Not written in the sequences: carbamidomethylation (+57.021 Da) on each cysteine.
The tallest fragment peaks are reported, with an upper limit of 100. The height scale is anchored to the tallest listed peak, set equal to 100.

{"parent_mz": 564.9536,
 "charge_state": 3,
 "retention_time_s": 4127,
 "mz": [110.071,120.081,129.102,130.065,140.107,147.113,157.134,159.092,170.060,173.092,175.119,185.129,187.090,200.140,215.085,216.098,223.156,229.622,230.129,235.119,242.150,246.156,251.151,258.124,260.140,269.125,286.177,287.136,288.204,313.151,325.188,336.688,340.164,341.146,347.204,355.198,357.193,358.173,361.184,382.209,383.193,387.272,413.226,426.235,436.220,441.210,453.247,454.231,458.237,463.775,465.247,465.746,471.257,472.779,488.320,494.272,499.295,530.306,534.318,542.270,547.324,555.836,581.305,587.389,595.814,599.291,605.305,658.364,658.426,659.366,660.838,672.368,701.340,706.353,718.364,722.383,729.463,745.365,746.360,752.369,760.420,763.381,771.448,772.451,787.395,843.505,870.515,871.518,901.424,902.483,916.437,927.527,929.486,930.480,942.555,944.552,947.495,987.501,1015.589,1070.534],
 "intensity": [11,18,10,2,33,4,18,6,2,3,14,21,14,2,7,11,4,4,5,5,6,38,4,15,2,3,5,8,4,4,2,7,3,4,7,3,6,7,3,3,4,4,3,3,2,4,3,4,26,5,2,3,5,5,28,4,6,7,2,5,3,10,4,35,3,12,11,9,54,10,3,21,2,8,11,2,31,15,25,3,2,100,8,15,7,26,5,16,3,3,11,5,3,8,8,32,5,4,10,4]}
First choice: RQQEGFK[+56.0262]GTFPDAR
ID confidence: 0.90
Not ruled out: n/a
Molecular formula: C74H113N23O23 | Precursor mass error: +0.6 ppm | Backbone bonds with an ion: 11 of 13 | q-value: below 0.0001 | Protein's organism: Homo sapiens | Precursor neutral mass: 1691.839 Da
Peak labels:
175.119,y1
246.156,y2
361.184,y3
458.237,y4
229.622,y4(2+)
605.305,y5
706.353,y6
763.381,y7
947.495,y8
413.226,b3
542.270,b4
599.291,b5
746.360,b6
930.480,b7
465.746,b7(2+)
987.501,b8
441.210,y4-NH3
745.365,y7-H2O
929.486,y8-H2O
465.247,y8-H2O(2+)
1070.534,b9-H2O
718.364,a6
902.483,a7
120.081,Imm-F

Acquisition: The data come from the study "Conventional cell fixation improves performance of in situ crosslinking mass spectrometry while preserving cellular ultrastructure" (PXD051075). Species in the dataset: Escherichia coli and Homo sapiens. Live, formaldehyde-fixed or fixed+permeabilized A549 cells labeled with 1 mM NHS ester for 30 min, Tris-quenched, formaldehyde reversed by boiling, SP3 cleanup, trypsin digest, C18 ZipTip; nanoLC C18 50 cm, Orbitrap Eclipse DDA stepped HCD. Sample details: strain: A549; material: cells; treatment: 4% formaldehyde fixation; dose: 1 mM labeling reagent; time: 30 min labeling; medium: Ham's F-12K with 10% FBS. The protease used was trypsin. Fragmentation by HCD; spectra measured on Orbitrap Eclipse.